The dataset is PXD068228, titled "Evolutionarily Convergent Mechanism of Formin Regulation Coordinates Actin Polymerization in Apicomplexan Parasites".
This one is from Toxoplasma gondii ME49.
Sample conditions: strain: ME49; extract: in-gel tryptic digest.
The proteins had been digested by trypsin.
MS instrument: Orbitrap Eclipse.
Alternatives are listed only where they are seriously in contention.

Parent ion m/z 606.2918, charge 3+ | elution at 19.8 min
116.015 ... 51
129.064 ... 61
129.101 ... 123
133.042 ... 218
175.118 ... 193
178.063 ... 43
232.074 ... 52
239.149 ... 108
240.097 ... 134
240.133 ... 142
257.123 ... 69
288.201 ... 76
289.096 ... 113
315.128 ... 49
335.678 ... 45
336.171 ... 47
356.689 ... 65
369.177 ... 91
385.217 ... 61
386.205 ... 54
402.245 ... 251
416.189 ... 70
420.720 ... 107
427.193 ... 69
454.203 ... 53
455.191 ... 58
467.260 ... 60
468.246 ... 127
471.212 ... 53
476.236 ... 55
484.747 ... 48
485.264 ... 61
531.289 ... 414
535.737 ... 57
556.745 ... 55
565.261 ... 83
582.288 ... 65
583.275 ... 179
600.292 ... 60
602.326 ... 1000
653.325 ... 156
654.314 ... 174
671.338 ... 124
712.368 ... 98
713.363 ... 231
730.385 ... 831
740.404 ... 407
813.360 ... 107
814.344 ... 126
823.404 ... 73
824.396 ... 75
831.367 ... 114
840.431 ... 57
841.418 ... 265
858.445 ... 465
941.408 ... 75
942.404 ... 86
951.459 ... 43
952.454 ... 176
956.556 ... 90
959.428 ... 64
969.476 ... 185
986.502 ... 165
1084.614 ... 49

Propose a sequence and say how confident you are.
QKEVDAC(cam)QQQAENLR
Assignment confidence: 0.99

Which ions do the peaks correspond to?
  133.042 immonium C(cam)
  175.118 y1
  232.074 int(AC(cam))
  239.149 b2-H2O
  240.133 b2-NH3
  257.123 int(QQ)
  288.201 y2
  289.096 int(C(cam)Q)
  315.128 int(AEN)
  336.171 b6^2
  356.689 y6-H2O^2
  369.177 b3-NH3
  385.217 y3-NH3
  386.205 b3
  402.245 y3
  416.189 b7^2
  420.720 y7-H2O^2
  467.260 b4-H2O
  468.246 b4-NH3
  471.212 b8-H2O^2
  484.747 y8-H2O^2
  531.289 y4
  535.737 b9-NH3^2
  565.261 y9-NH3^2
  582.288 b5-H2O
  583.275 b5-NH3
  600.292 b5
  602.326 y5
  653.325 b6-H2O
  654.314 b6-NH3
  671.338 b6
  712.368 y6-H2O
  713.363 y6-NH3
  730.385 y6
  813.360 b7-H2O
  814.344 b7-NH3
  831.367 b7
  840.431 y7-H2O
  841.418 y7-NH3
  858.445 y7
  941.408 b8-H2O
  942.404 b8-NH3
  959.428 b8
  969.476 y8-NH3
  986.502 y8

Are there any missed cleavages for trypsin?
missed=1; after K2.

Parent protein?
Transmembrane protein (TGME49_313080, A0A125YIQ9), residues 126 to 140.

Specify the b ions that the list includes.
b3, b5, b6, b7 and b8.

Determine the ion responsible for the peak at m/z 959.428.
Ion: b8. m/z: 959.428. Corresponds to the first 8 residues (QKEVDACQ), charge 1+.